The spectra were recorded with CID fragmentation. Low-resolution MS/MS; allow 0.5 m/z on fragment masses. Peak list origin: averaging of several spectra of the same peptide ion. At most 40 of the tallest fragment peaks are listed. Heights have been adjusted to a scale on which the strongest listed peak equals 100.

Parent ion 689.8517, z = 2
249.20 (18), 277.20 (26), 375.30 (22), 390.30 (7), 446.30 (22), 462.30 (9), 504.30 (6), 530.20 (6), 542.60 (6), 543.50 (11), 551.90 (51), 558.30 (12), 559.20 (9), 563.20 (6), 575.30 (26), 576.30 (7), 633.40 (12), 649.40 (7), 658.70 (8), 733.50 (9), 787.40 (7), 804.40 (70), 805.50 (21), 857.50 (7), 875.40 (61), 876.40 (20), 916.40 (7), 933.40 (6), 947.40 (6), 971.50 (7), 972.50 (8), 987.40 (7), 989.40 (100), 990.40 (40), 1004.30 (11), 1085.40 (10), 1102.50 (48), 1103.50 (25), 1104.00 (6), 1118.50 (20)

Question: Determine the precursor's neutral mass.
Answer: In daltons, 1377.689, from (m/z − 1.00728) × 2.

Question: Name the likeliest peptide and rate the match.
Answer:
* LYINADNEASIR, 99%

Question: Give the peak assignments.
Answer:
989.40,y9
804.40,y7
875.40,y8
551.90,y10^2
1102.50,y10
990.40,y9 isotope
575.30,y5 or b5
277.20,b2
1103.50,y10 isotope
446.30,y4
375.30,y3
805.50,y7 isotope
876.40,y8 isotope
249.20,a2
633.40,y11^2
558.30,b5-NH3 or y5-NH3
972.50,y9-NH3
987.40,b9-NH3
857.50,y8-H2O
390.30,b3
916.40,b8-NH3
971.50,y9-H2O
504.30,b4
933.40,b8

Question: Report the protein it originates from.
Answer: Probable acyltransferase FabY (fabY, P0ADQ2), residues 77 to 88.

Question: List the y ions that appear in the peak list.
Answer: y3, y4, y7, y8, y9, y10 and y11.